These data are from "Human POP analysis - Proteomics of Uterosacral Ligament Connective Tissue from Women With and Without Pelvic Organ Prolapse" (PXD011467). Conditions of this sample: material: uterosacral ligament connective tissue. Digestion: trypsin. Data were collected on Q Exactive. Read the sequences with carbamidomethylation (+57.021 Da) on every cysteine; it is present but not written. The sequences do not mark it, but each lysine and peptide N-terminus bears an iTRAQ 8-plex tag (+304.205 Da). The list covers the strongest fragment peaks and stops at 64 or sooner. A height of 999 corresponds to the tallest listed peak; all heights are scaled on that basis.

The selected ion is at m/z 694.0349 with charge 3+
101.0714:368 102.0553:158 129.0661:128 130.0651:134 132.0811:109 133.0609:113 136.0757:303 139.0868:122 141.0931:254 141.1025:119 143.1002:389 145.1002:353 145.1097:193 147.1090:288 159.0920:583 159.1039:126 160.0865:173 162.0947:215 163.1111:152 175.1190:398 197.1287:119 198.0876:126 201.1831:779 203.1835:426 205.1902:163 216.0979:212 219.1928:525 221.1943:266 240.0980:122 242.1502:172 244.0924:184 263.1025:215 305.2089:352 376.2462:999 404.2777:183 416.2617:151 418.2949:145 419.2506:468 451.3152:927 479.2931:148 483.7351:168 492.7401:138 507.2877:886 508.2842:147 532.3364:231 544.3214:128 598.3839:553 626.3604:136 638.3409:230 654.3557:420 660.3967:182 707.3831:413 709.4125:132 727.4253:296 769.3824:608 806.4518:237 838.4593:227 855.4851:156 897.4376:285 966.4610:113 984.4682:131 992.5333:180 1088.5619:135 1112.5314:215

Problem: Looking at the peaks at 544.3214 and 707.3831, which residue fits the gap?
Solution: Gap of 163.0617 observed, consistent with residue mass 163.0633 for tyrosine (Y).

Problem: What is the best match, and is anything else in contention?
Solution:
#1 NLQNNAEWVYQGAIR (prob. 99%)

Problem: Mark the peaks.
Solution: 101.0714 = imm Q, 102.0553 = imm E, 136.0757 = imm Y, 159.0920 = imm W, 175.1190 = y1, 416.2617 = y4, 419.2506 = b1, 532.3364 = b2, 544.3214 = y5, 660.3967 = b3, 707.3831 = y6, 806.4518 = y7, 992.5333 = y8, 1088.5619 = b7

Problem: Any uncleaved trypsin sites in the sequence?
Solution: It has none.

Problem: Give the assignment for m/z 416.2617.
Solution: m/z 416.2617 = y4; the last 4 residues (GAIR), charge 1+.

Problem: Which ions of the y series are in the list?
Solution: y1, y4, y5, y6, y7 and y8.